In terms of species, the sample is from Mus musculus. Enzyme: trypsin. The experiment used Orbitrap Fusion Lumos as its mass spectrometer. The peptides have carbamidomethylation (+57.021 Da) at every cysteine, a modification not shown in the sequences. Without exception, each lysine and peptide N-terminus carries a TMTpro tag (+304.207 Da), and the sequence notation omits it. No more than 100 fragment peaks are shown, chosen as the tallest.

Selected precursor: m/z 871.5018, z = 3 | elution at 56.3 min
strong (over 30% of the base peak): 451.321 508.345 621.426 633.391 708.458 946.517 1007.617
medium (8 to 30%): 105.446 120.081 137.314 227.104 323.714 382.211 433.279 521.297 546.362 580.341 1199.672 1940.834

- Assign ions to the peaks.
  y1 +K 451.321
y2 +G 508.345
y3 +L 621.426
y4 +S 708.458
y7 +GEL 1007.617
b1 +Q 433.279
b2 +L 546.362
b3 +S 633.391
b6 +PES 946.517
b9-18 1199.672
int. PE 227.104
imm(F) 120.081

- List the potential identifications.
  QLSPESLGTLQFGELSLGK, 99%